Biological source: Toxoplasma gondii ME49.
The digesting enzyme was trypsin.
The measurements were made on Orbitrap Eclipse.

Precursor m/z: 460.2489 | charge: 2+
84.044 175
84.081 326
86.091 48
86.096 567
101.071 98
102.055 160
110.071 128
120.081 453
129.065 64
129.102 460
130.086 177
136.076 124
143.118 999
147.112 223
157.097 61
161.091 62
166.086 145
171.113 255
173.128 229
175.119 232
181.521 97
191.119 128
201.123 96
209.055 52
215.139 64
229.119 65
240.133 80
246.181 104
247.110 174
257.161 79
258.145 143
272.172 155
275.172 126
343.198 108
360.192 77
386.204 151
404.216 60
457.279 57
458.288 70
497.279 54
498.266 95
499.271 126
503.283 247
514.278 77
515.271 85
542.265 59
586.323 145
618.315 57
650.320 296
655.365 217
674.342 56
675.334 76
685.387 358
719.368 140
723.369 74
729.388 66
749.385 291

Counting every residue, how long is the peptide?
Number of residues: 8.

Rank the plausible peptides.
GIVM(+15.99)VEQK (high, 99%)

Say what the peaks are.
imm(E-18) (84.044) | imm(K-17) (84.081) | imm(L/I) (86.096) | imm(Q) (101.071) | imm(E) (102.055) | y1-18 (129.102) | y1-17 (130.086) | a2 (143.118) | y1 (147.112) | b2 (171.113) | y2-18 (257.161) | y2-17 (258.145) | y2 (275.172) | y3-18 (386.204) | y3 (404.216) | b5-18 (498.266) | y4 (503.283) | y5-64 (586.323) | y5 (650.320) | y6-64 (685.387) | y6 (749.385)

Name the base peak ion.
At m/z 143.118: a2, corresponding to the first 2 residues (GI), charge 1+, minus CO.

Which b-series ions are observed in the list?
b2.

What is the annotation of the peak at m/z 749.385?
That's y6 at m/z 749.385, in other words the last 6 residues (VMVEQK), charge 1+.